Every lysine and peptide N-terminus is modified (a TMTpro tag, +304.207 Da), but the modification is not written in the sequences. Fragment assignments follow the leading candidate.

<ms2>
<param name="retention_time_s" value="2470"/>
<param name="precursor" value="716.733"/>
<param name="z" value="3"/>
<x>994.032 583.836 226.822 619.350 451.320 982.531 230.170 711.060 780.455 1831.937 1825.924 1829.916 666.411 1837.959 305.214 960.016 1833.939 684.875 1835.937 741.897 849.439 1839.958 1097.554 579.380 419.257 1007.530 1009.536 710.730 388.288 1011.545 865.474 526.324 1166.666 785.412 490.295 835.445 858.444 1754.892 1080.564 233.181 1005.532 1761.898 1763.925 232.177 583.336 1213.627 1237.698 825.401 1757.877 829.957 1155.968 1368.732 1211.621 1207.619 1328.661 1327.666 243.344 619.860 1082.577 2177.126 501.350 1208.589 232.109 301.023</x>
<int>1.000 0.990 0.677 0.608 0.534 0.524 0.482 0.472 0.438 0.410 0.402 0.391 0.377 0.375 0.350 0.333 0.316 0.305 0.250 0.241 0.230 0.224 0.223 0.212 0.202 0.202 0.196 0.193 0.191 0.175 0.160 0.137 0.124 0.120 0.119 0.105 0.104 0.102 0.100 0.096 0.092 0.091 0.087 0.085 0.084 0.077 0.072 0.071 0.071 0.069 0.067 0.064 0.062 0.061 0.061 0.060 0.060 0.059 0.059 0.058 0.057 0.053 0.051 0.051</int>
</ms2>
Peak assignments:
mz,ion
451.320,y1 +K
579.380,y2 +Q
666.411,y3 +S
780.455,y4 +N
982.531,y6 +AM
1097.554,y7 +D
829.957,y9++ +EK
865.474,y10++ +A
419.257,b1 +N
490.295,b2 +A
526.324,b4++ +EK
1166.666,b5 +D
583.836,b5++
1237.698,b6 +A
619.350,b6++
1368.732,b7 +M
684.875,b7++
741.897,b8++ +N
785.412,b9++ +S
849.439,b10++ +Q
710.730,parent-H2O+++
711.060,parent-NH3+++
305.214,whole tag
Shortlist: {"NAEKDAMNSQK": "very high, 99%"}
Mods: only the fixed ones
Share of listed intensity explained: 47%
Bonds covered: 9 of 10
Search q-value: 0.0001
Protein match: Peptide chain release factor 2 (prfB, Q6MMY2)
Order not fixed by the main ion series: E3-K4

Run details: Sample from Bdellovibrio bacteriovorus HD100. The digestion used trypsin. The instrument used was Orbitrap Fusion Lumos.